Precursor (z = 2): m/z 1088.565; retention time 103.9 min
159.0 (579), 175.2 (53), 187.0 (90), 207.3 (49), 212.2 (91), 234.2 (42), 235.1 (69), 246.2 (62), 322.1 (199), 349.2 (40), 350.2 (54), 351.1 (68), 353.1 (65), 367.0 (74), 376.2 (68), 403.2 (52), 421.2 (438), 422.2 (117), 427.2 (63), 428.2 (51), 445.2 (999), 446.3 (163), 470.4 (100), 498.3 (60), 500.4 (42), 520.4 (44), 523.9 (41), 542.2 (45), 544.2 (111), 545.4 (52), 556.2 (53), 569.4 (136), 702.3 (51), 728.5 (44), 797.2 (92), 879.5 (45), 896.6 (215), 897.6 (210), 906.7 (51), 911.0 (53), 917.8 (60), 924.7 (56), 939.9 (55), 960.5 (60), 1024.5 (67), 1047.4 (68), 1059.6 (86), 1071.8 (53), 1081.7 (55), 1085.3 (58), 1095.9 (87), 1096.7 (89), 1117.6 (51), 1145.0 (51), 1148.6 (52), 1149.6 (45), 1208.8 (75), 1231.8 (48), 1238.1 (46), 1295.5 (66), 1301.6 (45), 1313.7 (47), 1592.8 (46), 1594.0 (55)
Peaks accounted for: 234.2: y2 +SK, 445.2: y4 +PN, 544.2: y5 +V, 728.5: y7 +AL, 896.6: y9 +PA, 1024.5: y10 +Q, 1095.9: y11 +A, 1208.8: y12 +L, 1592.8: y15 +PTW, 797.2: y15(2+), 235.1: b2 +SF, 421.2: b3 +W, 1081.7: b8, 427.2: y4-H2O, 879.5: y9-NH3, 403.2: b3-H2O, 207.3: a2, 556.2: a4, 159.0: Imm-W, 422.2: b3 M+1, 446.3: y4 M+1, 545.4: y5 M+1, 1594.0: y15 M+1
ID: SFWYPTWLAQPAALVPNSK
Est. probability: 99%
PTMs: none
Formula: C106H150N24O26
Calculated monoisotopic mass: 2175.1153 Da
Explained intensity: 56%
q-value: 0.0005
Protein match: Hopanoid biosynthesis associated radical SAM protein HpnJ (hpnJ, A0A1S1P5S0)
Precursor neutral mass: 2175.115 Da
Residues whose order the peaks leave open: S1-F2, P5-W7, P11-A12, A13-L14, P16-N17, S18-K19

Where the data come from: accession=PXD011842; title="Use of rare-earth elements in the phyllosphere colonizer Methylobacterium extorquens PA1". Sample source (organism): Methylorubrum extorquens PA1. Recorded for this sample: strain: PA1; material: bacterial cells. The enzyme used for digestion was trypsin. For these measurements the instrument was Orbitrap Fusion and fragmentation was done by HCD. Fragment tolerance: 0.5 m/z.